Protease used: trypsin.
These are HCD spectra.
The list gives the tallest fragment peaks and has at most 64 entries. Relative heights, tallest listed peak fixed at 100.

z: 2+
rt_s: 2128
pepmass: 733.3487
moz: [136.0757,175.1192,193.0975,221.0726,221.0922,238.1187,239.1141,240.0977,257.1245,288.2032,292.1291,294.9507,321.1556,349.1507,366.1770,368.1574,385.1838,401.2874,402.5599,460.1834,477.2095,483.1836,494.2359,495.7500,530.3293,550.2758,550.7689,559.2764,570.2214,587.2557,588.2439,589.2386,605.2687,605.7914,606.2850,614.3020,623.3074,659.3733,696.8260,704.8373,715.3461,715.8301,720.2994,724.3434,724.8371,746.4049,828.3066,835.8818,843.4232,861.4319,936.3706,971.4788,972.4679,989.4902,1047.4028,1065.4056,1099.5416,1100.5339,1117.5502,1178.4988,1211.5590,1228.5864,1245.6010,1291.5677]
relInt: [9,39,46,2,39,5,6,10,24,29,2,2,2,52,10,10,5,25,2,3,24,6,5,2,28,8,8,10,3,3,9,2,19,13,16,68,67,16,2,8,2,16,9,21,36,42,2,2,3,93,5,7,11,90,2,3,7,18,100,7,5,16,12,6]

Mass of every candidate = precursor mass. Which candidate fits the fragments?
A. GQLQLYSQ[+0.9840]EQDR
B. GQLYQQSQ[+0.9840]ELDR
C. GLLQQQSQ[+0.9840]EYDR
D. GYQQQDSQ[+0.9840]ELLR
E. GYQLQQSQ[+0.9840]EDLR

The answer is D, GYQQQDSQ[+0.9840]ELLR. Count the b and y ions that match: 3 for A, 3 for B, 3 for C, 21 for D and 11 for E.

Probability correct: 0.99
Annotation: 1117.5502 is y9, 861.4319 is y7, 989.4902 is y8, 614.3020 is y10-H2O(2+), 623.3074 is y10(2+), 349.1507 is b3, 193.0975 is a2, 746.4049 is y6, 175.1192 is y1, 221.0922 is b2, 724.8371 is precursor-NH3(2+), 288.2032 is y2, 530.3293 is y4, 401.2874 is y3, 477.2095 is b4, 257.1245 is internal QQ, 724.3434 is precursor-H2O(2+), 605.2687 is b5, 659.3733 is y5, 1228.5864 is y10-NH3, 1245.6010 is y10, 972.4679 is y8-NH3, 559.2764 is y9(2+), 136.0757 is imm(Y), 720.2994 is b6, 588.2439 is b5-NH3, 550.7689 is y9-NH3(2+), 704.8373 is y11(2+), 550.2758 is y9-H2O(2+), 1178.4988 is b10, 1099.5416 is y9-H2O, 971.4788 is y8-H2O, 385.1838 is internal QQQ, 936.3706 is b8, 1065.4056 is b9, 843.4232 is y7-H2O, 460.1834 is b4-NH3, 587.2557 is b5-H2O, 321.1556 is a3, 292.1291 is internal YQ, 1047.4028 is b9-H2O